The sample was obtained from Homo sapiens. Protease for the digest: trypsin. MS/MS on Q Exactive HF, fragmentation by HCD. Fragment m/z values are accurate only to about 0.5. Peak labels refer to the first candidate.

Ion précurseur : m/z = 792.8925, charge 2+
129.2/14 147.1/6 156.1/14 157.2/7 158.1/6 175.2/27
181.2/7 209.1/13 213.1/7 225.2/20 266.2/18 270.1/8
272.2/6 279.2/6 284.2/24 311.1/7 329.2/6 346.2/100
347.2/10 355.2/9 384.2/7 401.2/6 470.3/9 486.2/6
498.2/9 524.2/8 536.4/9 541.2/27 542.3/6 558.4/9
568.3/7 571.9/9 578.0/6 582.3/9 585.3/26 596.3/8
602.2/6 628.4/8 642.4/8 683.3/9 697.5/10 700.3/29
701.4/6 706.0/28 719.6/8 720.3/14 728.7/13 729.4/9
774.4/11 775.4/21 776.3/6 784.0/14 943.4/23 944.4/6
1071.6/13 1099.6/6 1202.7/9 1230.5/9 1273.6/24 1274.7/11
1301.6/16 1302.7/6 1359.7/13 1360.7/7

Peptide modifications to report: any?
No, nothing to report.

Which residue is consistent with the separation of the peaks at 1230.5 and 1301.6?
It works out to 71.1, which fits alanine (A) (residue mass 71.0).

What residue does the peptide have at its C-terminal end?
K, lysine.

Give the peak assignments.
{"147.1": "y1 +K", "284.2": "y2 +H", "355.2": "y3 +A", "486.2": "y4 +M", "642.4": "y6 +GV", "558.4": "y10(2+)", "270.1": "b2 +RL", "470.3": "b4 +AE", "700.3": "b6 +DD", "943.4": "b8 +KD", "1099.6": "b10 +GV", "1230.5": "b11 +M", "1301.6": "b12 +A", "266.2": "y2-H2O", "706.0": "y13-H2O(2+)", "683.3": "b6-NH3", "1071.6": "a10", "1273.6": "a12", "129.2": "a1 or y1-H2O", "585.3": "y5 or b5", "784.0": "precursor-H2O(2+)", "701.4": "b6 13C", "944.4": "b8 13C", "1302.7": "b12 13C"}

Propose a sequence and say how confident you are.
RLAEDDKDGVMAHK
Est. probability: 98%